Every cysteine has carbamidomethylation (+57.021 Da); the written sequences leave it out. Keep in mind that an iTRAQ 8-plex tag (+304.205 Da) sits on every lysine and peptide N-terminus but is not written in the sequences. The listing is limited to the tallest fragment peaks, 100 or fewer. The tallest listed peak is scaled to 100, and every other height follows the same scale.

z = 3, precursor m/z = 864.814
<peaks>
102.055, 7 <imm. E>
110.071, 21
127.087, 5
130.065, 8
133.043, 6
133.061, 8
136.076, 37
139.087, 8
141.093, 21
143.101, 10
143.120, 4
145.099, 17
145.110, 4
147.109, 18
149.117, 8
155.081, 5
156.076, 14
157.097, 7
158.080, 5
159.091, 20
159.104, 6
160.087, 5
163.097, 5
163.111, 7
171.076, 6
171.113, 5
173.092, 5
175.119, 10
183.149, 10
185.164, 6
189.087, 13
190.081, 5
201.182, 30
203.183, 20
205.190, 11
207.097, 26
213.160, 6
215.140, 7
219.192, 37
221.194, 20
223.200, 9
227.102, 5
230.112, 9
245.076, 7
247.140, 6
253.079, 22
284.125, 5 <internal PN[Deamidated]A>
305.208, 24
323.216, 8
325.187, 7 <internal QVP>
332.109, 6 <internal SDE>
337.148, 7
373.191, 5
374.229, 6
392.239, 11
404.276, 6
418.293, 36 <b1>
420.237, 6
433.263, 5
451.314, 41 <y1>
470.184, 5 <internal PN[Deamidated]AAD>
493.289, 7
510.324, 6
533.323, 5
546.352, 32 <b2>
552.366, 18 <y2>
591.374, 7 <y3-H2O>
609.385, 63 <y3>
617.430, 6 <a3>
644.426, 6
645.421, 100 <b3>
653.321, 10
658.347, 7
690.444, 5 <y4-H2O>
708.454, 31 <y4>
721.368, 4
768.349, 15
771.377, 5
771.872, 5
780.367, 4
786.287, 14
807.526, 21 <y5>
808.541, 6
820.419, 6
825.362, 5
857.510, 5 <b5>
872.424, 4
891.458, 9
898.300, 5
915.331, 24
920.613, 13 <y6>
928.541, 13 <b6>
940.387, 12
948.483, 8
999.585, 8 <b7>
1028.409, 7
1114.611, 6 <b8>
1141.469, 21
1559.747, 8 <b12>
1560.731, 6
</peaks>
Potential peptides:
* IQVPN[Deamidated]AADNSDEIIVVGTK | probable
Molecular formula: C99[13C]14H190N28[15N]2O38
Theoretical neutral mass: 2591.4268 Da
Matched intensity: 35%
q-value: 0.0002

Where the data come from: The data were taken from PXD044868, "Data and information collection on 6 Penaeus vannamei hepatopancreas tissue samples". Sampled organism(s): Penaeus vannamei. Sample details: material: hepatopancreas; treatment: white spot syndrome virus infection; time: 12 h post infection. Enzymatic digestion was performed using trypsin. Instrument used: Q Exactive HF.